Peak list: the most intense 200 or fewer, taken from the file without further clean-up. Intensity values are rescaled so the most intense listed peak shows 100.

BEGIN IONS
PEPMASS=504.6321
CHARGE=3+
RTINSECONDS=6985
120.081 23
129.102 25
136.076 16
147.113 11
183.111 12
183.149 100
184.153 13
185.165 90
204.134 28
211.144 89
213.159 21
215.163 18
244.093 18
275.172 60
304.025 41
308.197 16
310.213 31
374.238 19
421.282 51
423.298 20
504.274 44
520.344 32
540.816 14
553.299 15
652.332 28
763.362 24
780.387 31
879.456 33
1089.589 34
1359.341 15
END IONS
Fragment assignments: 147.113 y1, 204.134 y2, 275.172 y3, 374.238 y4, 652.332 y6, 780.387 y7, 879.456 y8, 1089.589 y10, 213.159 b2, 310.213 b3, 423.298 b4, 520.344 b5, 129.102 y1-H2O, 763.362 y7-NH3, 185.165 a2, 183.149 int(LP-CO), 211.144 int(LP), 244.093 int(QD), 308.197 int(PLP), 421.282 int(LPLP), 553.299 int(PLVQD), 136.076 imm. Y, 184.153 int(LP-CO) isotope
Leading candidate: VLPLPLVQDYVAGK
Confidence in the match: very high
Other candidates: n/a
Molecular formula: C72H118N16O19 | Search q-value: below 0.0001 | Protein match: Dihydroorotate dehydrogenase (quinone) (pyrD, A0AAI8MMI6) | Residues: 30-43 | Neutral mass: 1510.874 Da | Order taken from the database: V1-L2, D9-Y10

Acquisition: The sample was sourced from Helicobacter cinaedi CCUG 18818 = ATCC BAA-847. The sample: strain: ATCC BAA-847. Protein cleavage by trypsin. Mass spectrometer: Q Exactive HF.